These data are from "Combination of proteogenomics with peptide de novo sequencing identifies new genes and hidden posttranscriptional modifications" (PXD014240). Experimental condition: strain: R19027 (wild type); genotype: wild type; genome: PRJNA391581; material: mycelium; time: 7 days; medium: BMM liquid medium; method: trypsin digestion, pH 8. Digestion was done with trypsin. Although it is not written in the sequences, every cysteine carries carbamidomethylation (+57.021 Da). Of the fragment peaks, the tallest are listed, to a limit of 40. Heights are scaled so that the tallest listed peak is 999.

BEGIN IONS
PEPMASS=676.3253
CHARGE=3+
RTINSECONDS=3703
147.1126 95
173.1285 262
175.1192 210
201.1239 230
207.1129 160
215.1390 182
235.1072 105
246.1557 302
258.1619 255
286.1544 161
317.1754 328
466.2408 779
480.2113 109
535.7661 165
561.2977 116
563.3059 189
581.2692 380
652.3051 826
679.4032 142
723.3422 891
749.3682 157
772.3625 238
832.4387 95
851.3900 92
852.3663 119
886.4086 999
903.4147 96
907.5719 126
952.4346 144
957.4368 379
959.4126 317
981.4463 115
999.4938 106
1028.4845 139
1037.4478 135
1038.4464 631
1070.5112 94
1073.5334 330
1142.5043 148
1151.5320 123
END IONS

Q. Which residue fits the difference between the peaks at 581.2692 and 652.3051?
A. The match is alanine (A): gap 71.0359, residue mass 71.0371.

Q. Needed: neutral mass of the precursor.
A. 2025.954 Da = 3 × (m/z − 1.00728).

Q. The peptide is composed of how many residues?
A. Peptide length = 19 residues.

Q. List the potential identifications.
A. WVGSVNELNAAYAADGYAR [99%]

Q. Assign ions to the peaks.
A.
y(1) 175.1192
y(2) 246.1557
y(4) 466.2408
y(5) 581.2692
y(6) 652.3051
y(7) 723.3422
y(8) 886.4086
y(9) 957.4368
y(10) 1028.4845
b(2) 286.1544
b(7) 772.3625
b(9) 999.4938
b(10) 1070.5112
a(2) 258.1619
int AY-CO 207.1129
int AY 235.1072

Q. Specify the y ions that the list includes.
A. y1, y2, y4, y5, y6, y7, y8, y9 and y10.

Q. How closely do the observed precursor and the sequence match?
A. Using the theoretical m/z of 676.3254, one obtains an error of -0.2 ppm.

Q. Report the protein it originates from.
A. Pyruvate decarboxylase (SMACR_03488, A0A8S8ZJ11), residues 53 to 71.